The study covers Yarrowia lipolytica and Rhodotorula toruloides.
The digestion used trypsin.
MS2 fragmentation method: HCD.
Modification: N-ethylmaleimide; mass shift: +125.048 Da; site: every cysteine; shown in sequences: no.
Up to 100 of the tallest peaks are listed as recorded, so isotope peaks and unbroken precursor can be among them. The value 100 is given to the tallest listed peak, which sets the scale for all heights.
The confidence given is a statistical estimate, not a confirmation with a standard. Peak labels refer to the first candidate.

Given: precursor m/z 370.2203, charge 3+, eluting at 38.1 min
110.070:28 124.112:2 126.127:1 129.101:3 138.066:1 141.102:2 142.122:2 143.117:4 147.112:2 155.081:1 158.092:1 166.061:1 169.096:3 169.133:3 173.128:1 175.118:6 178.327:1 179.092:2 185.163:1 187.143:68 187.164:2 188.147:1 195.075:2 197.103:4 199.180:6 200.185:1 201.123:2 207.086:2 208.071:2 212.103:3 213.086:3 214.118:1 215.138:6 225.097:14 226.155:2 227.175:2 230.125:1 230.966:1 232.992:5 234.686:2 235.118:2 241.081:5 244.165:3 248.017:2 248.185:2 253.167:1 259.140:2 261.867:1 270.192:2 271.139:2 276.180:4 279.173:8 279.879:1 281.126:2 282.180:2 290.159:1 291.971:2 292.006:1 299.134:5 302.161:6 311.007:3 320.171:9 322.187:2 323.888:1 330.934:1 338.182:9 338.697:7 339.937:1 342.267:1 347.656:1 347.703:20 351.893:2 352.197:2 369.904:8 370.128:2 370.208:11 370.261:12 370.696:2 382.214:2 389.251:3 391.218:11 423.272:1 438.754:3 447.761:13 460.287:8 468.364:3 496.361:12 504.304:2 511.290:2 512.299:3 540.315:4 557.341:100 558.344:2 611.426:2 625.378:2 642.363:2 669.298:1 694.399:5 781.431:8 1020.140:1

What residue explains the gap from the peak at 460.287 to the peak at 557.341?
Subtraction gives 97.054, which matches the residue mass of proline (P) (97.053).

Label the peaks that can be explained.
y1 175.118
y3 389.251
y4 460.287
y5 557.341
y5++ 279.173
y6 694.399
y6++ 347.703
y7 781.431
y7++ 391.218
y8++ 447.761
y9++ 504.304
b2 215.138
y1-NH3 158.092
y2-NH3 259.140
y5-NH3 540.315
y6-H2O++ 338.697
y7-H2O++ 382.214
y8-H2O++ 438.754
a2 187.143
internal PA-CO 141.102
internal PA 169.096
internal LS-CO 173.128
internal SH-CO 197.103
internal LL-CO 199.180
internal LS 201.123
internal SH-H2O 207.086
internal SH 225.097
internal LL 227.175
internal HP 235.118
internal PAL 282.180
internal LSH-H2O 320.171
internal LSH 338.182
imm H 110.070
a2 isotope 188.147
internal LL-CO isotope 200.185
y5 isotope 558.344

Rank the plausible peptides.
1. TLLSHPALTR, secure, 99%